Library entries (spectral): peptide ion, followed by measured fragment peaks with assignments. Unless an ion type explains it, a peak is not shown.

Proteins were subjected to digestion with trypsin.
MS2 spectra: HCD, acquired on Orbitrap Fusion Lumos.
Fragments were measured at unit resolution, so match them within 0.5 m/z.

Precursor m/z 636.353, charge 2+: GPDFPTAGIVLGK
155.03 = 6% = b2; 204.15 = 8% = y2; 270.12 = 65% = b3;
317.24 = 9% = y3; 389.19 = 46% = a4; 416.28 = 10% = y4;
417.22 = 12% = b4; 428.43 = 14% = y9++; 502.04 = 7% = y10++;
511.40 = 5% = y5-H2O; 586.39 = 7% = y6; 657.52 = 10% = y7;
758.52 = 13% = y8; 759.49 = 5% = y8 isotope; 837.59 = 8% = y9-H2O;
855.62 = 100% = y9; 856.59 = 40% = y9 isotope; 1002.63 = 9% = y10;
1117.65 = 9% = y11; 1118.71 = 6% = y11 isotope
Posterior probability: 0.99